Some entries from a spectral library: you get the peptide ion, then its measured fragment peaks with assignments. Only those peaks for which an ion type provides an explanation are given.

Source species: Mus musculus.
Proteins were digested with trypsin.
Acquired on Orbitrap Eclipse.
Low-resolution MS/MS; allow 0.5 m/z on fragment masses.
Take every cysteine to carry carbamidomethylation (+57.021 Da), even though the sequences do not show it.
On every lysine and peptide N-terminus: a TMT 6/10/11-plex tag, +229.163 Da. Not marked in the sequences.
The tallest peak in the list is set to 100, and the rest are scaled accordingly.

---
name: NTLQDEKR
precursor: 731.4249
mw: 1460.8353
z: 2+
peak_list:
  316.22: 3  # a1
  344.22: 18  # b1
  417.29: 6  # a2
  445.33: 11  # b2
  452.82: 4  # y5(2+)
  532.43: 26  # y2
  558.34: 8  # b3
  644.56: 21  # b7(2+) or y3-17
  661.47: 35  # y3
  722.75: 100  # parent-18(2+)
  776.49: 6  # y4
  784.37: 3  # b5-17
  801.39: 38  # b5
  802.20: 5  # b5 iso1
  902.47: 5  # a6
  904.52: 8  # y5
  930.46: 17  # b6
  1017.53: 6  # y6
  1118.66: 10  # y7
  1287.69: 18  # b7
Posterior probability: 0.99

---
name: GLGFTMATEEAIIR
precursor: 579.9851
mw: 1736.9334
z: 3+
peak_list:
  259.09: 5  # a1
  271.18: 10  # y2-17
  287.16: 7  # b1
  288.28: 19  # y2
  353.24: 12  # b5(2+)
  400.26: 12  # b2
  401.28: 20  # y3
  457.33: 49  # b3
  458.34: 9  # b3 iso1
  472.32: 36  # y4
  473.38: 11  # y4 iso1
  495.90: 5  # b8-18(2+)
  508.45: 6  # y9-18(2+)
  576.32: 20  # a4
  601.37: 44  # y5
  602.45: 10  # y5 iso1
  604.38: 63  # b4
  605.43: 13  # b4 iso1
  677.44: 18  # a5
  687.38: 45  # b5-18
  688.50: 14  # b5-18 iso1
  705.46: 100  # b5
  706.65: 26  # b5 iso1
  730.39: 41  # y6
  731.39: 10  # y6 iso1
  808.45: 9  # a6
  831.45: 49  # y7
  832.43: 23  # y7 iso1
  836.43: 29  # b6
  837.45: 10  # b6 iso1
  884.46: 19  # y8-18
  902.46: 41  # y8
  903.35: 16  # y8 iso1
  907.50: 13  # b7
  908.52: 4  # b7 iso1
  990.53: 8  # b8-18
  1015.52: 5  # y9-18
  1033.59: 9  # y9
  1034.61: 5  # y9 iso1
Posterior probability: 0.99

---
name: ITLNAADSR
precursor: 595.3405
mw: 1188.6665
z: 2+
peak_list:
  244.08: 3  # y2-18
  245.15: 6  # y2-17
  262.18: 100  # y2
  315.31: 11  # a1
  343.27: 15  # b1
  360.15: 3  # y3-17
  444.25: 11  # b2
  557.37: 8  # b3
  586.38: 4  # parent-18(2+)
  633.22: 3  # y6
  671.49: 15  # b4
  714.44: 2  # a5
  742.55: 13  # b5
  746.45: 3  # y7
  813.58: 8  # b6
  847.45: 17  # y8
  911.49: 4  # b7-17
  928.53: 44  # b7
  929.50: 4  # b7 iso1
  1015.54: 3  # b8
Posterior probability: 0.99

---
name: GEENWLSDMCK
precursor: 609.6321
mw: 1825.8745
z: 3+
peak_list:
  287.13: 7  # b1
  376.24: 99  # y1
  377.12: 27  # y1 iso1
  416.17: 14  # b2
  536.29: 58  # y2
  537.40: 12  # y2 iso1
  545.26: 28  # b3
  659.33: 100  # b4
  660.40: 21  # b4 iso1
  782.28: 18  # y4
  845.45: 47  # b5
  869.36: 43  # y5
  870.41: 16  # y5 iso1
  958.53: 8  # b6
  1160.46: 6  # b8
Posterior probability: 0.99

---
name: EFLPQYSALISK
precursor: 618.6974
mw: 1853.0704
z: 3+
peak_list:
  376.31: 36  # y1
  377.27: 9  # y1 iso1
  423.03: 20  # b5(2+)
  463.31: 100  # y2
  464.35: 25  # y2 iso1
  504.64: 14  # b6(2+)
  506.26: 36  # b2
  538.80: 10  # b7-18(2+)
  547.96: 10  # b7(2+)
  576.41: 56  # y3
  577.50: 21  # y3 iso1
  591.44: 13  # a3
  601.33: 14  # b3-18
  689.48: 23  # y4
  716.32: 4  # b4
  760.45: 7  # y5
  816.43: 7  # a5
  844.43: 48  # b5
  845.48: 34  # b5 iso1
  847.48: 10  # y6
  848.55: 4  # y6 iso1
  1007.48: 4  # b6
  1008.47: 3  # b6 iso1
  1010.66: 5  # y7
  1094.65: 3  # b7
  1165.53: 6  # b8
Posterior probability: 0.99